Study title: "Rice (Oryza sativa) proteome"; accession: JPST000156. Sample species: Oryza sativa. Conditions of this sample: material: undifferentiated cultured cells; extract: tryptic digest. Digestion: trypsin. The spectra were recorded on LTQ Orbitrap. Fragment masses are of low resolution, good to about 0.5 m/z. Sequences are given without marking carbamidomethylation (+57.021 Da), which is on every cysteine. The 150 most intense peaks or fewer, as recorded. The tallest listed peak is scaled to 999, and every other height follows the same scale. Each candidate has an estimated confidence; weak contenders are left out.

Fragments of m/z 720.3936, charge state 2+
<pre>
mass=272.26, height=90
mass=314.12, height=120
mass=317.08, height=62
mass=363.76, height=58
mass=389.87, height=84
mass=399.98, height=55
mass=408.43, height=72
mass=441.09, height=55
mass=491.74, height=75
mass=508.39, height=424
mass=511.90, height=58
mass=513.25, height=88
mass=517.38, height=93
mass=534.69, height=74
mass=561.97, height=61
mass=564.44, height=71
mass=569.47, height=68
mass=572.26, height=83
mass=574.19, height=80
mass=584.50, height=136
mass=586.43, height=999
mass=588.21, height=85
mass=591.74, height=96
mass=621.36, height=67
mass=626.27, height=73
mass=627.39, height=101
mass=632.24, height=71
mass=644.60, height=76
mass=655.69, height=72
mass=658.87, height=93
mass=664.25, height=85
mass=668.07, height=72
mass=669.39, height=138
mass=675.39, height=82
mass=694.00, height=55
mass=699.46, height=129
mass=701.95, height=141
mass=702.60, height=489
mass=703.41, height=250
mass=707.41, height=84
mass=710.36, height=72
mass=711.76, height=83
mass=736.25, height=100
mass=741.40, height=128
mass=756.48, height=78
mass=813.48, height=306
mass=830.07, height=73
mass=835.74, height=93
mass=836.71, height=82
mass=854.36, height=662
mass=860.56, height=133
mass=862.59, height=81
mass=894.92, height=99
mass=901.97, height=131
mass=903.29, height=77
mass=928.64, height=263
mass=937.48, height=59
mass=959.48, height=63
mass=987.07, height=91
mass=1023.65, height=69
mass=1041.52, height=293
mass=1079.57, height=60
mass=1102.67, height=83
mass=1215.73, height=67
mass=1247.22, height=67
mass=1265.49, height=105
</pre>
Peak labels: 586.43 [y4], 699.46 [y5], 756.48 [y6], 813.48 [y7], 928.64 [y8], 1041.52 [y9], 664.25 [y11²⁺], 627.39 [b5], 741.40 [b7], 854.36 [b8], 1079.57 [b10], 1265.49 [b11], 1023.65 [y9-H2O], 272.26 [a2], 711.76 [precursor-H2O²⁺]
Match: IWVLDGGLPQWR (confidence 99%)
PTMs: none; Theoretical neutral mass: 1438.7721 Da; Bond coverage: 9 of 11; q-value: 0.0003; Measured neutral mass: 1438.773 Da; Stretches of unproven order: W2-V3, P9-Q10